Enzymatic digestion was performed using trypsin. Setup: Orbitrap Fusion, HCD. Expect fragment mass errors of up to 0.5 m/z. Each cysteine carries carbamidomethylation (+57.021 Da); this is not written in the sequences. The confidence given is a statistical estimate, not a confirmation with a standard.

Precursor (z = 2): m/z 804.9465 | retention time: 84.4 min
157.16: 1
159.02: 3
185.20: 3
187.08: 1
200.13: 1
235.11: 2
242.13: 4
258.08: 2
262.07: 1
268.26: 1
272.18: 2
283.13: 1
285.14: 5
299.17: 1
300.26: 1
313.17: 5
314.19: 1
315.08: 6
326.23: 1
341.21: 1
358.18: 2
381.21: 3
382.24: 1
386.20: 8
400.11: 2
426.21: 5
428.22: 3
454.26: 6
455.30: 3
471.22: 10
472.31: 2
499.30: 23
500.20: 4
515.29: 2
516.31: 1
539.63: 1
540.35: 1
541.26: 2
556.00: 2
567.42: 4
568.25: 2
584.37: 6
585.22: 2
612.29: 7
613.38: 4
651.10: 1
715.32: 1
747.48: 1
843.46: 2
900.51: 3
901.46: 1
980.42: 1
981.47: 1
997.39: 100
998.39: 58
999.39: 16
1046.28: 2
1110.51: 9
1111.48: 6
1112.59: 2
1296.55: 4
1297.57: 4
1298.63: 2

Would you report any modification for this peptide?
No modification to report.

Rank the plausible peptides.
#1 LAGAWIPGQAENLLR (confidence 99%)

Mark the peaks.
900.51 y8; 997.39 y9; 1110.51 y10; 1296.55 y11; 185.20 b2; 242.13 b3; 313.17 b4; 499.30 b5; 612.29 b6; 285.14 a4; 471.22 a5; 584.37 a6; 159.02 Imm-W; 500.20 b5 isotope; 901.46 y8 isotope; 998.39 y9 isotope; 1111.48 y10 isotope; 1297.57 y11 isotope

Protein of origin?
Glutaconyl-CoA decarboxylase subunit alpha (gcdA, D6GTN3), residues 117 to 131.

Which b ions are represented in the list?
b2, b3, b4, b5 and b6.

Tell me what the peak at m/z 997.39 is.
m/z 997.39 is due to y9, that is, the last 9 residues (PGQAENLLR), charge 1+.